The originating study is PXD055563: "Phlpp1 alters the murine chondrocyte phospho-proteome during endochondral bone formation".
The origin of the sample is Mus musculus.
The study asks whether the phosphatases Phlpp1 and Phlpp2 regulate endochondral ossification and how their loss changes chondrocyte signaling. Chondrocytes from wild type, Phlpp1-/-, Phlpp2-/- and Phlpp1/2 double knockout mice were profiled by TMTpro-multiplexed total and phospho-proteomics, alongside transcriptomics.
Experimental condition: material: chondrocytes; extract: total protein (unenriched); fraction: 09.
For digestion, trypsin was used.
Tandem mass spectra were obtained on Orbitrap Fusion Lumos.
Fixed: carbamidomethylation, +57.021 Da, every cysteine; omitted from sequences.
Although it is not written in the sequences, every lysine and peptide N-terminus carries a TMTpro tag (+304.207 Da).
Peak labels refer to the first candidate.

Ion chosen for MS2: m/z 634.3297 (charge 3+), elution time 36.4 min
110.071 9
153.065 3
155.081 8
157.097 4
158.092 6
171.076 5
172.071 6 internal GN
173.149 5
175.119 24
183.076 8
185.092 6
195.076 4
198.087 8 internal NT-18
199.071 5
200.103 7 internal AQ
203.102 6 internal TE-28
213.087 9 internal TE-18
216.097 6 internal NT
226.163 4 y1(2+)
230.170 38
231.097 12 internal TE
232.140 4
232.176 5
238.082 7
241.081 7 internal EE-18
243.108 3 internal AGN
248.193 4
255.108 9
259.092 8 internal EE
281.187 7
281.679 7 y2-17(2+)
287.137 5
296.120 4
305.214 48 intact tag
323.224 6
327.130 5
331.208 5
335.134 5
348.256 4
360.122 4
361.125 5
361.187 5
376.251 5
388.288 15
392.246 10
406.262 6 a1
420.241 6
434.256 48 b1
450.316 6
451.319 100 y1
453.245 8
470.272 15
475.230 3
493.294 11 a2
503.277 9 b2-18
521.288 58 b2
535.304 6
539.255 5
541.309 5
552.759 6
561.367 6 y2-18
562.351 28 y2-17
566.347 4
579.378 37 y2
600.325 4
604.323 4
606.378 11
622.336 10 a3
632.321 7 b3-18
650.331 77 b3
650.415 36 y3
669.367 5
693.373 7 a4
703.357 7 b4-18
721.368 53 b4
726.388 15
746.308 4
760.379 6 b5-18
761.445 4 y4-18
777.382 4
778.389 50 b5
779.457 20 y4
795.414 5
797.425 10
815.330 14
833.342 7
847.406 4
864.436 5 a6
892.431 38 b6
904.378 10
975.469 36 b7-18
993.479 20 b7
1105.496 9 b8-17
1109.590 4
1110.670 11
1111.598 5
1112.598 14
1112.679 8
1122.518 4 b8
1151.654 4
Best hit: ESEAGNTEEAQK [99%]
Molecular formula: C66[13C]14H131N17[15N]4O31 | Calculated monoisotopic mass: 1899.9671 Da | Precursor mass error: +0.1 ppm | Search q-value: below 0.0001 | Taxon: Mus musculus | Observed mass: 1899.967 Da